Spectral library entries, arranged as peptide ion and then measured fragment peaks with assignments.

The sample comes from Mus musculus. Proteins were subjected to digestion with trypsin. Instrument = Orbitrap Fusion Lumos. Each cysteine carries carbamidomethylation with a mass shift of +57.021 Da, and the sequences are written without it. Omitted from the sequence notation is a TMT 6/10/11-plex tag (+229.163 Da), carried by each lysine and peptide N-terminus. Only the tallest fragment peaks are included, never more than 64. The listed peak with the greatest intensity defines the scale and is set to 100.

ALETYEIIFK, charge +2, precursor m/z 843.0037
120.08	20	imm. F
136.08	20	imm. Y
141.10	3	?
159.09	3	?
169.10	3	?
173.15	4	?
175.12	5	?
175.16	4	?
176.16	6	?
184.10	7	?
185.09	4	?
186.15	4	?
188.16	10	?
212.10	4	?
213.09	3	?
215.14	4	internal-LE-28
226.12	5	?
230.17	100	tag ion
237.12	3	internal-TY-28
240.10	3	?
243.13	3	internal-LE
248.18	12	?
265.12	5	internal-TY
273.21	19	a1
293.11	3	internal-YE
301.21	35	b1
315.26	4	?
329.24	4	?
331.22	4	?
343.25	9	?
376.28	33	y1
386.30	8	a2
388.12	5	?
394.16	4	internal-ETY
414.29	18	b2
433.30	7	?
456.34	10	?
473.33	3	?
501.33	4	?
505.32	3	?
515.34	4	a3
523.35	22	y2
543.34	20	b3
546.38	3	?
561.36	3	?
569.42	5	?
600.36	3	?
616.39	3	a4
626.37	5	b4-18
636.43	13	y3
644.38	16	b4
730.40	3	?
749.51	3	y4
779.45	5	a5
807.45	8	b5
845.42	4	?
870.53	3	?
872.54	5	?
879.56	3	?
908.49	8	a6
932.45	4	?
936.49	36	b6
986.54	3	?
1049.57	10	b7
Confidence in the match: 99%